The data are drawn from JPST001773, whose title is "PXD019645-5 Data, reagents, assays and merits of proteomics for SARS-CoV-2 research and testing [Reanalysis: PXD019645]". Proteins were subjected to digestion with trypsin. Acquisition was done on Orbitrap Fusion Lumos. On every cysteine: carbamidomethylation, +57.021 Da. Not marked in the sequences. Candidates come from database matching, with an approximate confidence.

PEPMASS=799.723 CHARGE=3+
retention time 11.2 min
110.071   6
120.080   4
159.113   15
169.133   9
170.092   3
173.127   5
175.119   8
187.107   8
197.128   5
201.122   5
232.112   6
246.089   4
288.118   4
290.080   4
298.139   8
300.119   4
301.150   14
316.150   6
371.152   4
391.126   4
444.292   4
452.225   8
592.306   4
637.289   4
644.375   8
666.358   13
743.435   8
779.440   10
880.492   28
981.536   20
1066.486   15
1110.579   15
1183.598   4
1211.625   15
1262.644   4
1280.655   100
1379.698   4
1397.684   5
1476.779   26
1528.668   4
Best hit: SVNMTECVPVPSSEHVAEIVGR
Confidence in the match: strong, 90%
PTMs: only the fixed ones | Molecular formula: C100H165N29O35S2 | Theoretical neutral mass: 2396.1464 Da | Bonds covered: 10 of 21 | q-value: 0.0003 | Order not fixed by the main ion series: S1-V2, M4-V8, P9-V10, S12-E14, A17-E18, I19-G21
What each peak is: 110.07 = imm H | 159.11 = a2 | 169.13 = int(VP-CO) | 175.12 = y1 | 187.11 = b2 | 197.13 = int(VP) | 246.09 = int(NM) | 290.08 = int(EC) | 301.15 = b3 | 391.13 = int(TEC) | 444.29 = y4 | 592.31 = y11^2+ | 637.29 = int(PSSEHV) | 644.38 = y6 | 743.44 = y7 | 880.49 = y8 | 1183.60 = y11 | 1262.64 = y12-H2O | 1280.66 = y12 | 1476.78 = y14